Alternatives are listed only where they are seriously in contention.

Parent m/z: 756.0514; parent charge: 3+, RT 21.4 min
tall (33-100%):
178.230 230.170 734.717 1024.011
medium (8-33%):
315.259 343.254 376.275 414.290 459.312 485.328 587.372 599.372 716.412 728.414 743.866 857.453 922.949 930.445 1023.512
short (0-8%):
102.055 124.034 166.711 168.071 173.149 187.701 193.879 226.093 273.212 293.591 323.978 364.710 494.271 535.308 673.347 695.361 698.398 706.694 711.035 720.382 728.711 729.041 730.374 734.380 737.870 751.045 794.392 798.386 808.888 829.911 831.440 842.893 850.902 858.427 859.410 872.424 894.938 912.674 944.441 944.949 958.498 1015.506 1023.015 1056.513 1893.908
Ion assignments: 376.28 is y1 +K[+229.1629] | 343.25 is b1 +[+229.1629]-I | 414.29 is b2 +A | 485.33 is b3 +A | 599.37 is b4 +N | 728.41 is b5 +E | 857.45 is b6 +E | 958.50 is b7 +T | 743.87 is b11++ | 872.42 is b13++ +EQ | 459.31 is y2-CH4SO | 587.37 is y3-CH4SO | 716.41 is y4-CH4SO | 831.44 is y5-CH4SO | 315.26 is a1 | 734.72 is precursor-CH4SO+++ | 102.06 is imm. E | 230.17 is whole tag
What it could be:
#1 [+229.1629]-IAANEETQERDEQM[+15.9949]K[+229.1629]: 0.99
Modified residues: a TMT 6/10/11-plex tag on the N-terminus, oxidation on M14 and a TMT 6/10/11-plex tag on K15; Molecular formula: C87[13C]8H158N24[15N]2O35S; Matched intensity: 52%; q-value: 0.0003; Order not shown by the fragments: Q8-D11, E12-Q13

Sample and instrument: Taxon: Rattus norvegicus. Peptides were generated by digestion with trypsin. These are HCD spectra acquired on Q Exactive.